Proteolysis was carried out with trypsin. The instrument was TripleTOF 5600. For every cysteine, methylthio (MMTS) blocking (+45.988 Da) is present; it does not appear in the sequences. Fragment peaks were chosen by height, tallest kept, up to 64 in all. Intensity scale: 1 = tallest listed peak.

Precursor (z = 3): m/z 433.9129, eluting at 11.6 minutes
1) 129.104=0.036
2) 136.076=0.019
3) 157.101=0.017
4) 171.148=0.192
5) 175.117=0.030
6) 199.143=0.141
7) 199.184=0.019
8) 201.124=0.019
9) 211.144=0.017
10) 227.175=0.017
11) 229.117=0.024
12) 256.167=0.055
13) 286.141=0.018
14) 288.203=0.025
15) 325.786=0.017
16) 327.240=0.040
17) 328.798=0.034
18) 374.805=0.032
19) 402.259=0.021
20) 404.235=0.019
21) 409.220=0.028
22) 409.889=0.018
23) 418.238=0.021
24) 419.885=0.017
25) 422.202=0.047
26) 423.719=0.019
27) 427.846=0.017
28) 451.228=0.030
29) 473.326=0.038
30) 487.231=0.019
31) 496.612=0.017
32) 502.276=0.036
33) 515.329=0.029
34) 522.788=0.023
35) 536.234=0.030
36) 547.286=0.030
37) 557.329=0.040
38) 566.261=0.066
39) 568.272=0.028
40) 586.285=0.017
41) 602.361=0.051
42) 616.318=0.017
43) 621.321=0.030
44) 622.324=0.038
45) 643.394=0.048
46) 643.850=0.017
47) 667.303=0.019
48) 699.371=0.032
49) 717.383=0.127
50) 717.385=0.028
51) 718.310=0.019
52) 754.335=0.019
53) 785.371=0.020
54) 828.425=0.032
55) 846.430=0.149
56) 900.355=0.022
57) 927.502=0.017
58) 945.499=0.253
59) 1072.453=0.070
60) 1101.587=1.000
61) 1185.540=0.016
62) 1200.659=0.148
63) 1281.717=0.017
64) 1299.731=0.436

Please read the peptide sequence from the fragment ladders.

The precursor at m/z 433.9129, charge 3+, has a neutral mass of 1298.717 Da.

y series, read from the C-terminus, beginning at water plus a proton (19.018):
y1 175.117: +156.099 = R
y2 288.203: +113.086 = L/I
y? 602.361: +314.158 = tentatively K + W, order unknown
y? 717.385: +115.024 = D
y? 846.430: +129.045 = E
y? 945.499: +99.069 = V
y? 1101.587: +156.088 = tentatively R, or G + V, order unknown
y? 1200.659: +99.072 = V
Last y ion to whole peptide (MH+): 99.07 = V

b ladder, starting at 1.007 for a proton, read from the N-terminus:
b2 199.143: +198.136 = maybe V + V
b3 256.167: +57.024 = G

The complement of y 945.499 lies 99.07 from b 256.167: V

What the steps support is VVGVVED<314.158>LR; they leave the rest open. Any L could be I.

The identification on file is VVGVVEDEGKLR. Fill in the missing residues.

314.158 Da is EGK, whose residues add up to 314.159.
Total: 1298.719 Da calculated, 1298.717 Da from the precursor.

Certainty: very high
Interpreted peaks: {"171.148": "a2+", "175.117": "y1+", "199.143": "b2+", "201.124": "internal-VE-CO", "229.117": "internal-VE", "256.167": "b3+", "288.203": "y2+", "423.719": "y7++", "522.788": "y9++", "602.361": "y5+", "699.371": "y6-H2O+", "717.385": "y6+", "828.425": "y7-H2O+", "846.430": "y7+", "945.499": "y8+", "1101.587": "y10+", "1200.659": "y11+", "1299.731": "prec+"}